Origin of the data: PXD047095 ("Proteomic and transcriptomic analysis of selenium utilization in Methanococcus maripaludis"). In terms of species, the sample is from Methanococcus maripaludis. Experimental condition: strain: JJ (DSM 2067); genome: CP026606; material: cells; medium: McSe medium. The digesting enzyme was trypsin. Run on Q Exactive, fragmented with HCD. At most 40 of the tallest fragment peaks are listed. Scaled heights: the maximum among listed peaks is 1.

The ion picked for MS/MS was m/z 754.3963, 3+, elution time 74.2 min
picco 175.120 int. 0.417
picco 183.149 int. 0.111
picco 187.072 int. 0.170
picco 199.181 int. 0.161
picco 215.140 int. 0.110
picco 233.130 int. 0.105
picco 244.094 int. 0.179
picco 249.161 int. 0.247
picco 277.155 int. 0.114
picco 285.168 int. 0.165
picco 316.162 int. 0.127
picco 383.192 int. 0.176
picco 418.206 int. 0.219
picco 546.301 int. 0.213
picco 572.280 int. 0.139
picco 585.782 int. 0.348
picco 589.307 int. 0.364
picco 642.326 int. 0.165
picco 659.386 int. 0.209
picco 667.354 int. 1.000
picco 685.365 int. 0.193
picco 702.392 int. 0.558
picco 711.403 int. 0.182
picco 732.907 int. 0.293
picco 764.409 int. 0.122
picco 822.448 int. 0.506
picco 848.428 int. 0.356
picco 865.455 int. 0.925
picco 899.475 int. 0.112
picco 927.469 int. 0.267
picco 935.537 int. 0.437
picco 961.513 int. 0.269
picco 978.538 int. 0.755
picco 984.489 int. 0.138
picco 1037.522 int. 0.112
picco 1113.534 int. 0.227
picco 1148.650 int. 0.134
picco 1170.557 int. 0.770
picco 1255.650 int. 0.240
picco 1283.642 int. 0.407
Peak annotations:
* 175.120 = y1
* 418.206 = y3
* 589.307 = y4
* 702.392 = y5
* 865.455 = y6
* 978.538 = y7
* 1148.650 = y9
* 285.168 = b3
* 667.354 = b7
* 764.409 = b8
* 927.469 = b9
* 984.489 = b10
* 1113.534 = b11
* 1170.557 = b12
* 585.782 = b12²⁺
* 1283.642 = b13
* 642.326 = b13²⁺
* 572.280 = y4-NH3
* 685.365 = y5-NH3
* 848.428 = y6-NH3
* 961.513 = y7-NH3
* 899.475 = a9
* 1255.650 = a13
* 187.072 = int. GE
* 244.094 = int. NE
* 249.161 = int. IY-CO
* 277.155 = int. IY
* 383.192 = int. PGLD
Peptide matches: {"AGRPGLDPYGEGIIYIK[Carbamyl]NER": 0.90}
PTMs: carbamylation on K17; Formula: C100H157N29O31; Explained intensity: 78%; Backbone bonds with an ion: 13 of 19; Source protein: ATP-dependent DNA helicase Hel308 (hel308, A0A8T4H350); Position in protein: 375-394; Taxon: Methanococcus maripaludis; Residues whose order the peaks leave open: A1-R3, P4-D7, N18-E19